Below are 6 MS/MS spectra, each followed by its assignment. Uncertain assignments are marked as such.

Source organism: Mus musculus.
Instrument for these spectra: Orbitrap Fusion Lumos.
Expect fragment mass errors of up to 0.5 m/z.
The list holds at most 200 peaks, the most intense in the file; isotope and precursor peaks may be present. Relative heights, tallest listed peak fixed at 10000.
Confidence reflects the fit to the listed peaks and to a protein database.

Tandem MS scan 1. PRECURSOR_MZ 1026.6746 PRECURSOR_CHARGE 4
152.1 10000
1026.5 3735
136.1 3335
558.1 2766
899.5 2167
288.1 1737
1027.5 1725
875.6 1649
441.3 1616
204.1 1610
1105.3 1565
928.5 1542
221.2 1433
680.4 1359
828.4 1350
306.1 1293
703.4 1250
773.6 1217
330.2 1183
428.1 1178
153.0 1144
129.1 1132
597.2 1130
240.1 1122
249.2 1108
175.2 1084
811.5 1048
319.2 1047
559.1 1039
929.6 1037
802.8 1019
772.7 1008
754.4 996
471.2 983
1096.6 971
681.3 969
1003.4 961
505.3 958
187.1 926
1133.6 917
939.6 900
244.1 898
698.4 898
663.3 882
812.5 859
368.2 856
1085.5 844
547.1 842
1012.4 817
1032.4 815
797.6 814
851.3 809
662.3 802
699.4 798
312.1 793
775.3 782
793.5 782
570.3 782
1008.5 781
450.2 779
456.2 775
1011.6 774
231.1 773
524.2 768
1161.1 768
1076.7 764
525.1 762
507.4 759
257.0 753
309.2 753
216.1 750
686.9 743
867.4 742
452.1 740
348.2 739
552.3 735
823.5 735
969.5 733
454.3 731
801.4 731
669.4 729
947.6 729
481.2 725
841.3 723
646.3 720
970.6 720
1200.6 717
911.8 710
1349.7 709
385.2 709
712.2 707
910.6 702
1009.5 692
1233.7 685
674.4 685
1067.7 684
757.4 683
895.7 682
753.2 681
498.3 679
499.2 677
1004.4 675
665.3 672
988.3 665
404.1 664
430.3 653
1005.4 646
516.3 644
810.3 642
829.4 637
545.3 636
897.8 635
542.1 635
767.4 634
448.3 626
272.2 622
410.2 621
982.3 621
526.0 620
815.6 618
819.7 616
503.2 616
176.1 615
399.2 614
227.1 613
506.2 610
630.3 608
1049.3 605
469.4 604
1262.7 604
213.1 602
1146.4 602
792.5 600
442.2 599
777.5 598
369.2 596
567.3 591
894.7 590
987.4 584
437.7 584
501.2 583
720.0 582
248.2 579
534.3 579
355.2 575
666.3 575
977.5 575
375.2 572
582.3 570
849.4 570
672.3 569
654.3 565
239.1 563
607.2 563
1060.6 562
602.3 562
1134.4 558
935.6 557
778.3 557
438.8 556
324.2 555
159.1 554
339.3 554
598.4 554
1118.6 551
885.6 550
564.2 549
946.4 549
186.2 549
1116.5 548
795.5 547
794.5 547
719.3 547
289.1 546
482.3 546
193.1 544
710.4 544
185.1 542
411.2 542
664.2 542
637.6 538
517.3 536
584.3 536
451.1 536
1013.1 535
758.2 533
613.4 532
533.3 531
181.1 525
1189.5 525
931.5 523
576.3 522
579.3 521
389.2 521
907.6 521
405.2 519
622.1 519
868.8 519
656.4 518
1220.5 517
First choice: FTGYQTIQQQSS[Phospho]SETEGEGGNTADASSEEEGDRVEDGK [weak] or FTGYQTIQQQSSS[Phospho]ETEGEGGNTADASSEEEGDRVEDGK [weak] or FTGYQTIQQQS[Phospho]SSETEGEGGNTADASSEEEGDRVEDGK [very weak] or FTGYQTIQQQSSSET[Phospho]EGEGGNTADASSEEEGDRVEDGK [very weak]
The peaks do not settle the modification site.
Annotated peaks for the first candidate:
| m/z | ion |
|---|---|
| 204.1 | y2 +GK |
| 319.2 | y3 +D |
| 448.3 | y4 +E |
| 703.4 | y6 +RV |
| 875.6 | y8 +GD |
| 1133.6 | y10 +EE |
| 754.4 | y14 2+ |
| 1105.3 | y22 2+ |
| 249.2 | b2 +FT |
| 306.1 | b3 +G |
| 597.2 | b5 +YQ |
| 698.4 | b6 +T |
| 811.5 | b7 +I |
| 129.1 | y1-H2O |
| 187.1 | y2-NH3 |
| 288.1 | b3-H2O |
| 680.4 | b6-H2O |
| 221.2 | a2 |
| 441.3 | a4 |
| 136.1 | imm. Y |
| 598.4 | b5 iso1 |
| 1134.4 | y10 iso1 |

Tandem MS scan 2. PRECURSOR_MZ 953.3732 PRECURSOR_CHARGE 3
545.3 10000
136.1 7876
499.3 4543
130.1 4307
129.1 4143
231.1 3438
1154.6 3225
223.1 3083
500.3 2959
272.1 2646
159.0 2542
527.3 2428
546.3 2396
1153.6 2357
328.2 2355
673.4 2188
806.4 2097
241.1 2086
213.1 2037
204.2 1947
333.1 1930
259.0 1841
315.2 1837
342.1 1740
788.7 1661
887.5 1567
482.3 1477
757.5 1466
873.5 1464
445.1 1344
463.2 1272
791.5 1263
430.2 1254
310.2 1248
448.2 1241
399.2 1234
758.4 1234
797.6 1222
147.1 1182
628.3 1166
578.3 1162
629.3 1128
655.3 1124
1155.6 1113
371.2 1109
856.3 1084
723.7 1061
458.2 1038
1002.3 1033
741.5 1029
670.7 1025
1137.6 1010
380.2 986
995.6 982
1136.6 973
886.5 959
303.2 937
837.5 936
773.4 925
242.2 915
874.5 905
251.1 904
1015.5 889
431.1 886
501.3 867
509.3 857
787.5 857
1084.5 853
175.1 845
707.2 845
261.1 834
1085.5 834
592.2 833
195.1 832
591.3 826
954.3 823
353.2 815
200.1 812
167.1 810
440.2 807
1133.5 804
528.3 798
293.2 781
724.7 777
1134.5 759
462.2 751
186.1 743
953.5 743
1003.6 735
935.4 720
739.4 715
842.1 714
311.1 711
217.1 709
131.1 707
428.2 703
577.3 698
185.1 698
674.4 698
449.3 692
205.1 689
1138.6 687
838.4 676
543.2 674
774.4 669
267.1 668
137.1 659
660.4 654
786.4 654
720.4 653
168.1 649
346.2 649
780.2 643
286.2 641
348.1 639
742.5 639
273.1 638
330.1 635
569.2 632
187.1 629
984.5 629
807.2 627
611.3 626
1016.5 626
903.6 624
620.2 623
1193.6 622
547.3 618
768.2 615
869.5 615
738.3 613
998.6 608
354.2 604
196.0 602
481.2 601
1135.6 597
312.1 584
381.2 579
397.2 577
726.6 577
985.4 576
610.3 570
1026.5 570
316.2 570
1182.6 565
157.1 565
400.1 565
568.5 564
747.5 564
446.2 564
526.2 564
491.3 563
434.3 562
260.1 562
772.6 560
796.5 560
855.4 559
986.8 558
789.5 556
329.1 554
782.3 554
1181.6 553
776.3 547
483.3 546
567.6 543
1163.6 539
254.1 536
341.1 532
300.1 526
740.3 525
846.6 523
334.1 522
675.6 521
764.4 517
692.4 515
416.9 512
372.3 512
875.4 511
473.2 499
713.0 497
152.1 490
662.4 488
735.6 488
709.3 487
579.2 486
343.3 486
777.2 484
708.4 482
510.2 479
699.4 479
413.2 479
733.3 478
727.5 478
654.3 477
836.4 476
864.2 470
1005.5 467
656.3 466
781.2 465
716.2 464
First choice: EESYES[Phospho]SGEHES[Phospho]LTMESLKPDEGK [very weak] or EESYESS[Phospho]GEHES[Phospho]LTMESLKPDEGK [very weak] or EES[Phospho]YESSGEHES[Phospho]LTMESLKPDEGK [very weak] or EESYES[Phospho]SGEHESLT[Phospho]MESLKPDEGK [very weak]
The peaks do not settle the modification site.
Annotated peaks for the first candidate:
| m/z | ion |
|---|---|
| 147.1 | y1 +K |
| 204.2 | y2 +G |
| 333.1 | y3 +E |
| 167.1 | y3 2+ |
| 448.2 | y4 +D |
| 545.3 | y5 +P |
| 673.4 | y6 +K |
| 786.4 | y7 +L |
| 873.5 | y8 +S |
| 1133.5 | y10 +ME |
| 259.0 | b2 +EE |
| 346.2 | b3 +S |
| 509.3 | b4 +Y |
| 129.1 | y1-H2O |
| 315.2 | y3-H2O |
| 430.2 | y4-H2O |
| 527.3 | y5-H2O |
| 241.1 | b2-H2O |
| 328.2 | b3-H2O |
| 1084.5 | b18-H2O 2+ |
| 231.1 | a2 |
| 130.1 | y1-NH3 or b2 2+ |
| 707.2 | b12-H3PO4 2+ or b6-H3PO4 |
| 136.1 | imm. Y |
| 546.3 | y5 iso1 |
| 874.5 | y8 iso1 |

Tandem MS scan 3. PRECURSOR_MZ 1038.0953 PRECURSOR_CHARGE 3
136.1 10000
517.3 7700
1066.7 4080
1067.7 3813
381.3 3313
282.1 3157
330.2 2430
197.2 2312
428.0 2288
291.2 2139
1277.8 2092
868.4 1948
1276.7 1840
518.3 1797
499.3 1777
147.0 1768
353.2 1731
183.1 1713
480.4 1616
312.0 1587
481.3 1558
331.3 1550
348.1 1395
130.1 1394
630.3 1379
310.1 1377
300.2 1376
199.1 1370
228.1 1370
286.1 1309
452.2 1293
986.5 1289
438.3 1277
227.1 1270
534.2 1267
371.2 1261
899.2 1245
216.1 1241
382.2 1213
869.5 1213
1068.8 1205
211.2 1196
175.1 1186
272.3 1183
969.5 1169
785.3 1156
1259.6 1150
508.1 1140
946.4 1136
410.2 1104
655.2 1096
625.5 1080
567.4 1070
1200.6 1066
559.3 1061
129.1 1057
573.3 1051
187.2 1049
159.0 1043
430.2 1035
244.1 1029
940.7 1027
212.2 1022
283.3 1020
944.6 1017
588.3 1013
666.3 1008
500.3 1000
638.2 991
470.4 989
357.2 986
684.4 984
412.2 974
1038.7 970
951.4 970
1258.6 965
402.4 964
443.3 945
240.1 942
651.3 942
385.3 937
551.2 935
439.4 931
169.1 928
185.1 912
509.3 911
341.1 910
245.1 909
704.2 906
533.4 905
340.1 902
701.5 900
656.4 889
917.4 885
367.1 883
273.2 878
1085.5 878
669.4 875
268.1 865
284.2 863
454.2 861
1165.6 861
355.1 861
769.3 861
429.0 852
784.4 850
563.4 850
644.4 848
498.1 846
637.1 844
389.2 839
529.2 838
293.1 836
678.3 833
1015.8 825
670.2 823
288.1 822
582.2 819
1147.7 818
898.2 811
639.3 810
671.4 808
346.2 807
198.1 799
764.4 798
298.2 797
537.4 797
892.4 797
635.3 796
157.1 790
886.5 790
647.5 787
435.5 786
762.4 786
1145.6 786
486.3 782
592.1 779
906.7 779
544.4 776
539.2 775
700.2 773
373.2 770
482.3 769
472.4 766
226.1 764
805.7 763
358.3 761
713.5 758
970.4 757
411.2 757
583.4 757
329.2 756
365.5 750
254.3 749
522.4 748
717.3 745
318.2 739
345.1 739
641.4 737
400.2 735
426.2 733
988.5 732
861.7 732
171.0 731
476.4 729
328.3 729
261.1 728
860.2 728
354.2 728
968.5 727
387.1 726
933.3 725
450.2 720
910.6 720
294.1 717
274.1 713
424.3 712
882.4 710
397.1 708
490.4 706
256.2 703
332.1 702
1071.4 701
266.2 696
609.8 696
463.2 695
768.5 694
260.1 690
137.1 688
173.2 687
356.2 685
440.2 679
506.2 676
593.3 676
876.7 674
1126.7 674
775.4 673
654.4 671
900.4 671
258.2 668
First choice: no reliable match

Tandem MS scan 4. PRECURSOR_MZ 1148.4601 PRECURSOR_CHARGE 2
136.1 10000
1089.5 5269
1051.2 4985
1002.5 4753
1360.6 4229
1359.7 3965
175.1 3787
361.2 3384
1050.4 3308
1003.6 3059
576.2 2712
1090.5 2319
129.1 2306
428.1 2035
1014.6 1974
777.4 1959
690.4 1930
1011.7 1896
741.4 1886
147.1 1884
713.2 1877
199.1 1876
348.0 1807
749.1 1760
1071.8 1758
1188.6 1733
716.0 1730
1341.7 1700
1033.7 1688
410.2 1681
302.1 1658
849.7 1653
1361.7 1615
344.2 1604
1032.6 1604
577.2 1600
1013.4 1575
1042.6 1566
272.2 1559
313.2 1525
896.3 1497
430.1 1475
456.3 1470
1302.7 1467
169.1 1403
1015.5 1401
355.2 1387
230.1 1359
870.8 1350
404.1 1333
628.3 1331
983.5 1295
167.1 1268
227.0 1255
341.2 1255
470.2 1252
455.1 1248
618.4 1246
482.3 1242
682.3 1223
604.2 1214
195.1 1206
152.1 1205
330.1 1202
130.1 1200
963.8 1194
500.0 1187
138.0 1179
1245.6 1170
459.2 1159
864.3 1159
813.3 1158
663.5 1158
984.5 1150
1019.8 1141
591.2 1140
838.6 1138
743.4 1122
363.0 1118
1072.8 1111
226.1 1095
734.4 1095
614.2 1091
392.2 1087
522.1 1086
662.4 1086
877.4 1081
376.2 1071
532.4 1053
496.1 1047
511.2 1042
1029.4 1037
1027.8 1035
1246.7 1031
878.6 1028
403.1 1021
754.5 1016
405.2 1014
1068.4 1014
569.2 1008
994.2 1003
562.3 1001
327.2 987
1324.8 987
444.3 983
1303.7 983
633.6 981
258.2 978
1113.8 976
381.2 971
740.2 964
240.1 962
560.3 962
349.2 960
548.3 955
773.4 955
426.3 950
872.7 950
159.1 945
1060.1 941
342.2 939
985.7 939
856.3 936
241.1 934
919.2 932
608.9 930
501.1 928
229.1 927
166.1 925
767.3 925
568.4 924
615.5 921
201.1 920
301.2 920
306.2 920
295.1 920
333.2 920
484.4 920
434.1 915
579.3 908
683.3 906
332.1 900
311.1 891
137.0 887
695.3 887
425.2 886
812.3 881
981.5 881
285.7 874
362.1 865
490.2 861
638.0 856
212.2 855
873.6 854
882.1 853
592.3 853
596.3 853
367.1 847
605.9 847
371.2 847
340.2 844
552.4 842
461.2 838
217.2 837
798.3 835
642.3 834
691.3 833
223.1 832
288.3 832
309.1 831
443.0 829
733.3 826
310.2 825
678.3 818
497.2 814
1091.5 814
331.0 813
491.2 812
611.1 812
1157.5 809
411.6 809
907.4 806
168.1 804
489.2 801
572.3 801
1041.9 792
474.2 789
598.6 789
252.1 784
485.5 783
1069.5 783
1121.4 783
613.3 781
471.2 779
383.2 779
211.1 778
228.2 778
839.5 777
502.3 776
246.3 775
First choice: S[Phospho]S[Phospho]YSSQHGGGVSPQSLSEWR [very weak] or S[Phospho]SYS[Phospho]SQHGGGVSPQSLSEWR [very weak] or S[Phospho]SYSS[Phospho]QHGGGVSPQSLSEWR [very weak] or SS[Phospho]YS[Phospho]SQHGGGVSPQSLSEWR [very weak]
The peaks do not settle the modification site.
Annotated peaks for the first candidate:
| m/z | ion |
|---|---|
| 175.1 | y1 +R |
| 361.2 | y2 +W |
| 490.2 | y3 +E |
| 577.2 | y4 +S |
| 690.4 | y5 +L |
| 777.4 | y6 +S |
| 1002.5 | y8 +PQ |
| 1089.5 | y9 +S |
| 1188.6 | y10 +V |
| 1245.6 | y11 +G |
| 1302.7 | y12 +G |
| 1359.7 | y13 +G |
| 1051.2 | b9 |
| 344.2 | y2-NH3 |
| 560.3 | y4-NH3 |
| 896.3 | b8-H3PO4 |
| 136.1 | imm. Y |
| 159.1 | imm. W |
| 362.1 | y2 iso1 |
| 691.3 | y5 iso1 |
| 1003.6 | y8 iso1 |
| 1090.5 | y9 iso1 |
| 1246.7 | y11 iso1 |
| 1303.7 | y12 iso1 |
| 1360.6 | y13 iso1 |

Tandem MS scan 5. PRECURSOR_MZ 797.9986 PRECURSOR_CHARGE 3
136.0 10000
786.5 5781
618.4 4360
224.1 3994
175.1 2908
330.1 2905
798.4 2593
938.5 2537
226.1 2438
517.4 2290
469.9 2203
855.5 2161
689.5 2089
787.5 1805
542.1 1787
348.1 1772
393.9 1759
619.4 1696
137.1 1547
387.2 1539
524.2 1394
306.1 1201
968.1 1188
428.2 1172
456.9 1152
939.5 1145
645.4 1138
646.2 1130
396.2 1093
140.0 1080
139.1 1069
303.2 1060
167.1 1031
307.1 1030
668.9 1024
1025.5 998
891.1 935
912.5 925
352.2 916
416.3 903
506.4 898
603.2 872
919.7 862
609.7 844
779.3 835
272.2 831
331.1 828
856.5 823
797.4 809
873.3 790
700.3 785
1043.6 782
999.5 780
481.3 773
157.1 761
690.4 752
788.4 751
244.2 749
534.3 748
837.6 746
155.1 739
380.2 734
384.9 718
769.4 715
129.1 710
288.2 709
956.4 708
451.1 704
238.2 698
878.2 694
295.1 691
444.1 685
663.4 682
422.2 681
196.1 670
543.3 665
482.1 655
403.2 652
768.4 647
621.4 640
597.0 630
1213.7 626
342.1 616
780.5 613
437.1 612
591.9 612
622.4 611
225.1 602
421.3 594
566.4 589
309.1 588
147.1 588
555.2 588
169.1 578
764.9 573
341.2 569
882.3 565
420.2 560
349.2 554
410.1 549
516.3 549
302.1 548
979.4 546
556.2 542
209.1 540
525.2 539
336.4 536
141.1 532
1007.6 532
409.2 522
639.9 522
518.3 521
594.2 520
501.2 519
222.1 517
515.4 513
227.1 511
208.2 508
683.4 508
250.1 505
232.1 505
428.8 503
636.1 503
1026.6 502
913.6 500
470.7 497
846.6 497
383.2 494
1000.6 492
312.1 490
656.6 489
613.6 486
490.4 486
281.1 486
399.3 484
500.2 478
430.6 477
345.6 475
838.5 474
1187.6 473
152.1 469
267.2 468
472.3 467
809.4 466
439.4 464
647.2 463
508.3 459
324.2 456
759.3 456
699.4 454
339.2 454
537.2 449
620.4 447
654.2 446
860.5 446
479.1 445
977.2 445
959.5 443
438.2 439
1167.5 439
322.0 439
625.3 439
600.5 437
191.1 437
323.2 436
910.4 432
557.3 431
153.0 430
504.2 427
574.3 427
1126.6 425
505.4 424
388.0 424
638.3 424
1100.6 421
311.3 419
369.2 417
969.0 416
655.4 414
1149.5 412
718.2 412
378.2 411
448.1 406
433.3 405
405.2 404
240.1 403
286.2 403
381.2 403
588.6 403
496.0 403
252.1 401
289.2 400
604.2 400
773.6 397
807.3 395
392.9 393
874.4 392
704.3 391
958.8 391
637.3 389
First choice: SS[Phospho]SPGAGGGHSTSTSTS[Phospho]PATTLQR [very weak] or SSS[Phospho]PGAGGGHSTSTSTS[Phospho]PATTLQR [very weak] or S[Phospho]SSPGAGGGHSTSTSTS[Phospho]PATTLQR [very weak] or SS[Phospho]SPGAGGGHSTSTS[Phospho]TSPATTLQR [very weak]
The peaks do not settle the modification site.
Annotated peaks for the first candidate:
| m/z | ion |
|---|---|
| 175.1 | y1 +R |
| 303.2 | y2 +Q |
| 416.3 | y3 +L |
| 517.4 | y4 +T |
| 618.4 | y5 +T |
| 689.5 | y6 +A |
| 786.5 | y7 +P |
| 393.9 | y7 2+ |
| 342.1 | b3 +SS[Phospho]S |
| 938.5 | b20 2+ |
| 855.5 | y8-H3PO4 |
| 244.2 | b3-H3PO4 |
| 518.3 | y4 iso1 |
| 619.4 | y5 iso1 |
| 690.4 | y6 iso1 |
| 787.5 | y7 iso1 |

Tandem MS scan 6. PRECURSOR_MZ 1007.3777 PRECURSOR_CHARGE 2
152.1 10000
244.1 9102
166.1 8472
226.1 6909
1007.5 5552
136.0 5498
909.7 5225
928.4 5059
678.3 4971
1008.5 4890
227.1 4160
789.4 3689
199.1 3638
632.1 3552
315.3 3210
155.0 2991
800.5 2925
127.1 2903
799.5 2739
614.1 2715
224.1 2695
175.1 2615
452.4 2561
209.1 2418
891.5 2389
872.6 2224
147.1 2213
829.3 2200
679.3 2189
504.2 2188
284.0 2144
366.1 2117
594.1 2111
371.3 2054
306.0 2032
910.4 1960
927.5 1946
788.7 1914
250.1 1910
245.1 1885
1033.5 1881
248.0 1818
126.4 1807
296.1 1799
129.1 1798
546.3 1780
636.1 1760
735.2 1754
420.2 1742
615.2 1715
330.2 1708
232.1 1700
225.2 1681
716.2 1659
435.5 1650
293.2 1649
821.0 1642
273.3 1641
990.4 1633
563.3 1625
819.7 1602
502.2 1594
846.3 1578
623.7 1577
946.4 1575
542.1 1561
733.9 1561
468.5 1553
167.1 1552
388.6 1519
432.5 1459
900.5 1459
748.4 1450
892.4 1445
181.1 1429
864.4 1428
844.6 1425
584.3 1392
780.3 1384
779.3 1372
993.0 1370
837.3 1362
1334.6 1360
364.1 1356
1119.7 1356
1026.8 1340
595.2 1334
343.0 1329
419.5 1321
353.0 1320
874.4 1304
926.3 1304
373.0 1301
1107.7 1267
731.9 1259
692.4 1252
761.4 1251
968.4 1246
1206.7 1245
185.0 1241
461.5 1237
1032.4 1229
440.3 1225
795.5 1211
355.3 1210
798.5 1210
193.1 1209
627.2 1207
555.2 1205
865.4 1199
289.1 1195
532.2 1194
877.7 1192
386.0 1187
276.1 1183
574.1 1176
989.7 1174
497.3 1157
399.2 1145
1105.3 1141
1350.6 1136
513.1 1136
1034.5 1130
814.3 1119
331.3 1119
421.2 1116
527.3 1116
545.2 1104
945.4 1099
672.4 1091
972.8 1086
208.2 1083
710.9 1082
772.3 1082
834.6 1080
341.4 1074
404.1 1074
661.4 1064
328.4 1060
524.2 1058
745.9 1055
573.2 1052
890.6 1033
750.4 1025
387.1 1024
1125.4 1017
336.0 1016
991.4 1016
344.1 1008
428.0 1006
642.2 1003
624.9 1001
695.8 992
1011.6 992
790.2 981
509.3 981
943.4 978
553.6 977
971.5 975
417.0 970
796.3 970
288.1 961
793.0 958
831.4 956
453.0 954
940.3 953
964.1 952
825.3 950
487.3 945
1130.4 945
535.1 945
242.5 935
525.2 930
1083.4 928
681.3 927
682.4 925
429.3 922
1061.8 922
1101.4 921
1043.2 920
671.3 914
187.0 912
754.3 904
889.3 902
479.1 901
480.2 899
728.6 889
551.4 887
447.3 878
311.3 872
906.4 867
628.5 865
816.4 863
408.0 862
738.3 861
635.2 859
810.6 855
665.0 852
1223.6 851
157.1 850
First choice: GPS[Phospho]PEGSSSSESS[Phospho]PEHAPK [very weak] or GPSPEGS[Phospho]SSSESS[Phospho]PEHAPK [very weak] or GPSPEGSSSSES[Phospho]S[Phospho]PEHAPK [very weak] or GPSPEGSS[Phospho]SSESS[Phospho]PEHAPK [very weak]
The peaks do not settle the modification site.
Annotated peaks for the first candidate:
| m/z | ion |
|---|---|
| 147.1 | y1 +K |
| 244.1 | y2 +P |
| 315.3 | y3 +A |
| 678.3 | y6 +PEH |
| 155.0 | b2 +GP |
| 779.3 | b8 |
| 129.1 | y1-H2O |
| 226.1 | y2-H2O |
| 789.4 | y15-H2O 2+ |
| 224.1 | b3-H3PO4 |
| 594.1 | b7-H3PO4 |
| 681.3 | b8-H3PO4 |
| 127.1 | a2 |
| 679.3 | y6 iso1 |